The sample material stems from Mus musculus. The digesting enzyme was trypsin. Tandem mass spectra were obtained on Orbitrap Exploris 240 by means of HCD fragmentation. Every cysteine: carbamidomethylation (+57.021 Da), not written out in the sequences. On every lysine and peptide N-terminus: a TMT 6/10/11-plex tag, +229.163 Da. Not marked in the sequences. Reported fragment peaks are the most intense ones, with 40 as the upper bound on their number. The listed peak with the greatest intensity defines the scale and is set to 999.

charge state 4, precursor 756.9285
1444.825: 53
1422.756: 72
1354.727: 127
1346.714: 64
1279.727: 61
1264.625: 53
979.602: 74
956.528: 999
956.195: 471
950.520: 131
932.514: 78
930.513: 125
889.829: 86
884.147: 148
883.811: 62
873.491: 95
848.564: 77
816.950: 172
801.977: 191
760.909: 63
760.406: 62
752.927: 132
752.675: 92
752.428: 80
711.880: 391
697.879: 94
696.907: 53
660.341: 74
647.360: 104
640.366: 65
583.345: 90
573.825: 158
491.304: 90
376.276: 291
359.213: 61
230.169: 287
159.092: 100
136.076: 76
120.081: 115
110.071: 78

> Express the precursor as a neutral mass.
From (m/z − 1.00728) × 4 we get 3023.685 Da.

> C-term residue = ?
Lysine [K].

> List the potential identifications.
  EATEKEFEPLLNWMKDK	high, 99%

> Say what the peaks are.
  120.081 F immonium
  159.092 W immonium
  230.169 tag ion
  359.213 b1
  376.276 y1
  491.304 y2
  573.825 b6^2+
  583.345 y5^2+
  640.366 y6^2+
  647.360 b7^2+
  660.341 b4
  696.907 y7^2+
  711.880 b8^2+
  752.428 parent-18^4+
  752.675 parent-17^4+
  752.927 parent-17^4+ M+1
  760.406 b9^2+
  760.909 b9^2+ M+1
  801.977 y9^2+
  816.950 b10^2+
  848.564 y3
  873.491 b11^2+
  883.811 b16^3+
  884.147 b16^3+ M+1
  930.513 b12^2+
  979.602 y4
  1279.727 y6
  1422.756 b8

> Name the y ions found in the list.
y1, y2, y3, y4, y5, y6, y7 and y9.

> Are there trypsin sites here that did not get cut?
The count is 2, after K5 and K15.